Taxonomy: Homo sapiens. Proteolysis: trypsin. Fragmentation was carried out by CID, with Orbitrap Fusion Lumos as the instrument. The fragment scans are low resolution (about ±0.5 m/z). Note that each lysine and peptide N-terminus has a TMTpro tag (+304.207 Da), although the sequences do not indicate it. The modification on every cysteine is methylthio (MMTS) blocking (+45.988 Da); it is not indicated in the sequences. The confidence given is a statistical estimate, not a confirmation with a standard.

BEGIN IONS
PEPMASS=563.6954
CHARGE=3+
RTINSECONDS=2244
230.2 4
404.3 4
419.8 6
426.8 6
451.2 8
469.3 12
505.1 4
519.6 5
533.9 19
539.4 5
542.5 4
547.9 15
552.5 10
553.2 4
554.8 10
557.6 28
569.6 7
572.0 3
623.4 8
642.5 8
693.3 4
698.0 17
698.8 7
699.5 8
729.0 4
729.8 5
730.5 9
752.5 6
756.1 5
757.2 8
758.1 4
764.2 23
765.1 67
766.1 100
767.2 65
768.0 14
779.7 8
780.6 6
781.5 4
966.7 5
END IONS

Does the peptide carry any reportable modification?
No.

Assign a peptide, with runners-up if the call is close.
1. TKVEATK: 0.99

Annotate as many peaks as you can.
{"419.8": "b2²⁺", "451.2": "y1", "469.3": "b3²⁺", "533.9": "b4²⁺", "552.5": "y2", "557.6": "precursor-H2O³⁺", "569.6": "b5²⁺", "623.4": "y3", "642.5": "y6²⁺", "752.5": "y4"}

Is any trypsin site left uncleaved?
missed=1; after K2.

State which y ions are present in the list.
y1, y2, y3, y4 and y6.

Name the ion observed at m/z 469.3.
The identity of the m/z 469.3 peak is b3²⁺: the first 3 residues (TKV), charge 2+.

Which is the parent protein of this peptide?
Bifunctional glutamate/proline--tRNA ligase (EPRS1, P07814), residues 719 to 725.